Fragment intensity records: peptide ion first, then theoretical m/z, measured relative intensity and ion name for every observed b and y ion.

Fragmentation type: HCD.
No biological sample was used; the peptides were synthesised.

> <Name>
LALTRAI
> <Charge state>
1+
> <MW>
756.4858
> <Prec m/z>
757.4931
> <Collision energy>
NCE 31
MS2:
185.128   22 <b2> | 298.213   18 <b3> | 359.240   8 <y3> | 399.260   13 <b4> | 460.288   7 <y4> | 555.361   53 <b5> | 573.372   10 <y5> | 626.398   20 <b6> | 644.409   100 <y6>

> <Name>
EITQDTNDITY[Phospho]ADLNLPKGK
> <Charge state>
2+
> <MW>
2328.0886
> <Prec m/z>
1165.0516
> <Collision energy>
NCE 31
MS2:
204.134   13 <y2> | 243.134   11 <b2> | 332.229   7 <y3> | 344.182   9 <b3> | 429.282   100 <y4> | 542.366   28 <y5> | 656.409   20 <y6> | 688.315   5 <b6> | 769.493   30 <y7> | 884.520   18 <y8> |
917.385   12 <b8> | 955.557   25 <y9> | 993.464   5 <y17++> | 1030.469   5 <b9> | 1043.988   10 <y18++> | 1100.530   6 <y19++> | 1198.587   15 <y10> | 1299.634   39 <y11> | 1412.719   18 <y12> | 1527.745   10 <y13> |
1641.788   9 <y14> | 1742.836   5 <y15>

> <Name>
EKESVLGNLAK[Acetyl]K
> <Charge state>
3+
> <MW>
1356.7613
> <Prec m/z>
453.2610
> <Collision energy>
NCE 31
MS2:
147.113   14 <y1> | 159.113   3 <y2++> | 251.173   5 <y4++> | 258.145   16 <b2> | 308.195   2 <y5++> | 317.218   69 <y2> | 387.187   6 <b3> | 388.255   100 <y3> | 393.248   3 <y7++> | 429.222   2 <b8++> |
474.219   6 <b4> | 501.340   42 <y4> | 573.288   25 <b5> | 615.382   23 <y5> | 672.404   84 <y6> | 686.372   3 <b6> | 743.393   5 <b7> | 785.488   10 <y7> | 857.436   10 <b8>

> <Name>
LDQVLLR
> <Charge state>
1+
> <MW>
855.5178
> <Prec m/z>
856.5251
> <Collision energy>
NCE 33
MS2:
175.119   30 <y1> | 229.118   3 <b2> | 288.203   6 <y2> | 357.177   31 <b3> | 401.287   2 <y3> | 456.245   27 <b4> | 500.355   2 <y4> | 569.329   9 <b5> | 628.414   100 <y5> | 682.413   3 <b6> |
743.441   2 <y6>